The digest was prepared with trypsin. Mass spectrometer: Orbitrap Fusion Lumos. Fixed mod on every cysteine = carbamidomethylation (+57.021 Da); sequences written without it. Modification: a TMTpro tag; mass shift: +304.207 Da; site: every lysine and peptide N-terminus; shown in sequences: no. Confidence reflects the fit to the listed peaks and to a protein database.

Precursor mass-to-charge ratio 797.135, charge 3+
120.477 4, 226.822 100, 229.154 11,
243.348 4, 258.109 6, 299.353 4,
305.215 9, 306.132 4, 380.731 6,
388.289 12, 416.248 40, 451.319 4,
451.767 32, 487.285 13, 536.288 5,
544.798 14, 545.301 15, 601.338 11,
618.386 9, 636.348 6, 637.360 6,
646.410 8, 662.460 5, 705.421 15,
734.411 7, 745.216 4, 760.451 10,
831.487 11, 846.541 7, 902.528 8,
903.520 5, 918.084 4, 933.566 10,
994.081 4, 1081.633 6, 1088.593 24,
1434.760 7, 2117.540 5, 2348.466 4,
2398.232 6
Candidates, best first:
  LLDNAAADLAAISGQKPL (high, 90%)
Calculated monoisotopic mass: 2388.3874 Da; Explained intensity: 21%; Backbone bonds with an ion: 8 of 17; Termini: one end was not made by the enzyme; Residues whose order the peaks leave open: L1-D3, A7-D8, L9-I12, G14-K16, P17-L18
Fragment matches:
120.477 4 unknown, 226.822 100 unknown, 229.154 11 y2,
243.348 4 unknown, 258.109 6 unknown, 299.353 4 unknown,
305.215 9 whole tag, 306.132 4 unknown, 380.731 6 unknown,
388.289 12 unknown, 416.248 40 unknown, 451.319 4 unknown,
451.767 32 unknown, 487.285 13 unknown, 536.288 5 unknown,
544.798 14 unknown, 545.301 15 unknown, 601.338 11 unknown,
618.386 9 unknown, 636.348 6 unknown, 637.360 6 unknown,
646.410 8 b3, 662.460 5 unknown, 705.421 15 unknown,
734.411 7 unknown, 745.216 4 unknown, 760.451 10 b4,
831.487 11 b5, 846.541 7 y5, 902.528 8 b6,
903.520 5 unknown, 918.084 4 unknown, 933.566 10 y6,
994.081 4 unknown, 1081.633 6 unknown, 1088.593 24 b8,
1434.760 7 unknown, 2117.540 5 unknown, 2348.466 4 unknown,
2398.232 6 unknown